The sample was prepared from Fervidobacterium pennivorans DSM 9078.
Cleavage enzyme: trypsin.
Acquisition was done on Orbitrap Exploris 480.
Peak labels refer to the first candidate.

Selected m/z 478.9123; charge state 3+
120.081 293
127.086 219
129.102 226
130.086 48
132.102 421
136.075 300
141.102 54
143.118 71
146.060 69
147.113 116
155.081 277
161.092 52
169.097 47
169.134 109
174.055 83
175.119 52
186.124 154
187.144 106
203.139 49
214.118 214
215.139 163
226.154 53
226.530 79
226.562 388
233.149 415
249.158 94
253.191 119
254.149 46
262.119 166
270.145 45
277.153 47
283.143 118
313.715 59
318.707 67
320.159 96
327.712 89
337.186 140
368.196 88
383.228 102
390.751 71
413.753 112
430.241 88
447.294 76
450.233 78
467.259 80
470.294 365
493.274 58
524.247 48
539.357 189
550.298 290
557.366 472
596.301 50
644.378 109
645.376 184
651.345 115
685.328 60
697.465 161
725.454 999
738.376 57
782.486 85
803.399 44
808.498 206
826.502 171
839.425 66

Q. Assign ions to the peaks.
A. [(147.113, "y1"), (337.186, "y2"), (169.097, "y2^2"), (493.274, "y4"), (550.298, "y5"), (651.345, "y6"), (738.376, "y7"), (839.425, "y8"), (155.081, "b2"), (254.149, "b3"), (368.196, "b4"), (467.259, "b5"), (596.301, "b6"), (129.102, "y1-18"), (130.086, "y1-17"), (320.159, "y2-17"), (450.233, "b5-17"), (127.086, "a2"), (226.154, "a3"), (214.118, "internal GGV")]

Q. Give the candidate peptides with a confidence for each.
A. GPVNVETSTGGVW(kyn)K
Certainty: probable

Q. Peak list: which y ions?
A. y1, y2, y4, y5, y6, y7 and y8.